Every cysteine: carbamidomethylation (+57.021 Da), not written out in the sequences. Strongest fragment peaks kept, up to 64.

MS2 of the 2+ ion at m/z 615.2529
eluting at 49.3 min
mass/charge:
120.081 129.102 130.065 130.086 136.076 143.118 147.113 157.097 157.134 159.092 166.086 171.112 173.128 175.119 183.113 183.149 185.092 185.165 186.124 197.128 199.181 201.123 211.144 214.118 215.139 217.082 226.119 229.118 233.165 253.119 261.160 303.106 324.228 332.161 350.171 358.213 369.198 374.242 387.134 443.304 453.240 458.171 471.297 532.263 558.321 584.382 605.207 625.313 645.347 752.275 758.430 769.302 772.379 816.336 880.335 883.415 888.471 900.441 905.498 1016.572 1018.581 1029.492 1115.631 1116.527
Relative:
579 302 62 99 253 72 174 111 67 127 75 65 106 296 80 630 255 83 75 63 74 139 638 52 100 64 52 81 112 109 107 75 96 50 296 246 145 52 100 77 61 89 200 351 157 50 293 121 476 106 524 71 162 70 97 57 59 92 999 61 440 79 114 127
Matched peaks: 166.086 = y1 | 253.119 = y2 | 350.171 = y3 | 387.134 = b3 | 458.171 = b4 | 605.207 = b5 | 752.275 = b6 | 880.335 = b7 | 332.161 = y3-H2O | 816.336 = b7-CH4SO | 120.081 = F immonium
Proposed sequence: CPEAM[Oxidation]FQPSF
Match probability: 95%
Modified residues: oxidation on M5; Monoisotopic mass: 1228.4893 Da; Precursor error: +1.6 ppm; Explained intensity: 17%; Precursor neutral mass: 1228.491 Da; Specificity: one end was not made by the enzyme

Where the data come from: Sample details: organism: Dichocoenia stokesii; material: coral nubbin (tissue with skeleton). Protein digestion was performed with trypsin. The mass spectrometer used for acquisition was Orbitrap Fusion Lumos.